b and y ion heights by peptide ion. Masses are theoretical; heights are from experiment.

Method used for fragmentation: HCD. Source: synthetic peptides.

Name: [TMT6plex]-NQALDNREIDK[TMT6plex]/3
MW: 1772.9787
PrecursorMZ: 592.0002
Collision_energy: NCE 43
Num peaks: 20
246.155 1 y2++
344.213 27 b1
376.276 63 y1
445.269 6 y5++
472.272 39 b2
491.303 36 y2
502.290 100 y6++
521.286 7 b7++
543.309 46 b3
559.804 3 y7++
585.807 6 b8++
604.387 22 y3
616.346 2 y8++
642.349 3 b9++
651.864 6 y9++
656.393 19 b4
699.862 17 b10++
733.429 18 y4
771.420 52 b5
885.463 5 b6

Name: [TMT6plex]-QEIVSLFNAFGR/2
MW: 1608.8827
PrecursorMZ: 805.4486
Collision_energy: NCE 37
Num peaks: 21
175.119 35 y1
232.140 10 y2
358.229 62 b1
379.209 10 y3
450.246 13 y4
487.271 100 b2
564.289 11 y5
600.355 61 b3
699.424 50 b4
711.357 15 y6
786.456 48 b5
824.441 13 y7
899.540 38 b6
911.473 43 y8
1010.542 45 y9
1046.608 18 b7
1123.626 40 y10
1160.651 14 b8
1231.688 11 b9
1252.668 43 y11
1378.757 2 b10

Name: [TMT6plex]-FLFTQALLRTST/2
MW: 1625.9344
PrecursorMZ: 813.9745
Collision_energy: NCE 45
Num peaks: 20
120.066 3 y1
207.098 4 y2
308.145 2 y3
377.239 100 b1
464.246 7 y4
490.323 60 b2
577.330 4 y5
637.391 40 b3
660.406 2 b9++
690.414 2 y6
738.439 22 b4
761.452 4 y7
866.497 25 b5
889.510 6 y8
937.534 22 b6
990.558 4 y9
1050.619 4 b7
1137.626 4 y10
1163.703 2 b8
1250.710 4 y11

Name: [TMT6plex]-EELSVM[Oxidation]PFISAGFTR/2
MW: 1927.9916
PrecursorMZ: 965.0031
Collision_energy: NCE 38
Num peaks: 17
175.119 35 y1
276.167 7 y2
359.213 58 b1
423.235 2 y3
480.257 9 y4
488.255 100 b2
498.269 2 y9++
551.294 14 y5
601.339 56 b3
638.326 16 y6
688.371 81 b4
751.410 7 y7
787.440 56 b5
898.478 5 y8
934.475 19 b6
995.531 60 y9
1142.566 2 y10

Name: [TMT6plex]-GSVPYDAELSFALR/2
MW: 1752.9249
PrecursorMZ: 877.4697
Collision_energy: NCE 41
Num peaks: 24
175.119 49 y1
287.192 25 b1
288.203 7 y2
359.240 7 y3
374.224 100 b2
473.292 64 b3
506.309 6 y4
570.345 2 b4
593.341 6 y5
706.425 17 y6
733.408 6 b5
835.467 2 y7
848.435 23 b6
906.504 36 y8
919.472 8 b7
1021.531 5 y9
1048.515 11 b8
1161.599 2 b9
1184.595 3 y10
1248.631 1 b10
1281.647 17 y11
1380.716 1 y12
1467.748 1 y13
1579.821 2 b13

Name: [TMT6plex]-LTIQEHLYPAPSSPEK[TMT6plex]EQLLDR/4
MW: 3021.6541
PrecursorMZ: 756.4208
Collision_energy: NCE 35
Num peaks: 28
175.119 19 y1
290.146 1 y2
343.254 9 b1
444.302 8 b2
476.277 83 b6++
516.314 2 y4
532.819 18 b7++
557.386 14 b3
565.840 6 y7++
614.350 8 b8++
630.361 1 y8++
644.373 4 y5
678.888 10 y9++
685.445 22 b4
698.395 3 b10++
722.404 7 y10++
765.920 5 y11++
814.487 100 b5
849.965 11 y13++
898.491 55 y14++
951.546 9 b6
980.023 17 y15++
1036.565 2 y16++
1064.630 4 b7
1356.768 11 y9
1443.800 3 y10
1530.833 3 y11
1627.885 5 y12

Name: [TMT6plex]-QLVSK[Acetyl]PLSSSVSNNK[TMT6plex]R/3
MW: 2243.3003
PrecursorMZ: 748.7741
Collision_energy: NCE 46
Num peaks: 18
175.119 20 y1
266.692 2 y2++
358.229 100 b1
380.735 1 y4++
471.313 61 b2
532.377 3 y2
570.381 38 b3
646.420 2 y3
657.413 22 b4
709.402 5 y11++
760.463 1 y4
827.519 11 b5
847.495 5 y5
946.563 2 y6
1120.627 4 y8
1207.659 5 y9
1320.743 2 y10
1417.796 7 y11

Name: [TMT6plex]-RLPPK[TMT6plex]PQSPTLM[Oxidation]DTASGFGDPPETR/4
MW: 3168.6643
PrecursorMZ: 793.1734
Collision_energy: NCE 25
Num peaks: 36
276.167 5 y2
300.161 15 y5++
459.719 2 y8++
488.230 1 y9++
502.262 4 y4
531.746 4 y10++
558.687 2 b11+++
567.265 2 y11++
599.315 100 y5
607.699 6 b12+++
646.041 15 b13+++
679.724 17 b14+++
703.403 34 b15+++
714.342 5 y6
732.413 23 b16+++
751.421 17 b17+++
771.363 20 y7
800.443 27 b18+++
819.451 10 b19+++
837.527 2 b11++
857.793 99 b20+++
858.762 24 y22+++
911.045 2 b12++
918.432 9 y8
965.509 5 b23+++
968.558 4 b13++
975.453 15 y9
1019.082 5 b14++
1054.601 11 b15++
1062.485 17 y10
1098.117 2 b16++
1126.627 6 b17++
1133.522 6 y11
1234.570 2 y12
1286.186 7 b20++
1349.597 1 y13

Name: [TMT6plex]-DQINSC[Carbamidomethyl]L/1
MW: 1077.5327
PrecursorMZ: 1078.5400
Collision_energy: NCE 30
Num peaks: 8
292.133 7 y2
345.197 66 b1
473.256 100 b2
586.340 89 b3
700.383 74 b4
734.350 3 y6
787.415 50 b5
947.445 37 b6

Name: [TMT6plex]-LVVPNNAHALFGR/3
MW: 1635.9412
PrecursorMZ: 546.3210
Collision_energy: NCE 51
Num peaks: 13
175.119 16 y1
232.140 6 y2
343.254 76 b1
350.698 2 y6++
379.209 9 y3
442.323 100 b2
492.293 12 y4
541.391 64 b3
563.330 25 y5
700.389 6 y6
752.487 7 b5
771.426 2 y7
866.530 2 b6

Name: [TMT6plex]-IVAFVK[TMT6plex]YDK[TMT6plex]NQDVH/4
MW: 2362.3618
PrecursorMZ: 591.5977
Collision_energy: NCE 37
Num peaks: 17
156.077 56 y1
255.145 17 y2
343.254 6 b1
370.172 1 y3
442.323 4 b2
485.269 1 y6++
513.360 6 b3
558.881 7 b6++
584.706 3 b9+++
622.720 3 b10+++
640.413 1 b7++
660.428 6 b4
665.406 6 b11+++
697.926 9 b8++
703.749 100 b12+++
736.771 14 b13+++
759.497 1 b5

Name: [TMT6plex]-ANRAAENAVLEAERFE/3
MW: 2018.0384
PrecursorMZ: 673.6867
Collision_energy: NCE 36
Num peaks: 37
148.060 10 y1
226.119 4 y3++
286.179 18 b3++
295.129 24 y2
301.207 5 b1
321.698 7 b4++
357.216 5 b5++
415.250 4 b2
421.738 44 b6++
447.222 3 y7++
451.230 31 y3
478.759 52 b7++
496.756 3 y8++
514.278 89 b8++
563.812 100 b9++
571.351 2 b3
580.273 11 y4
620.354 59 b10++
642.388 1 b4
651.310 64 y5
684.875 86 b11++
720.394 29 b12++
780.352 44 y6
784.915 24 b13++
802.905 2 y14++
842.468 5 b6
859.926 2 y15++
893.436 63 y7
956.511 5 b7
992.505 21 y8
1027.548 9 b8
1063.542 11 y9
1126.617 4 b9
1177.585 10 y10
1306.627 2 y11
1377.664 1 y12
1448.702 1 y13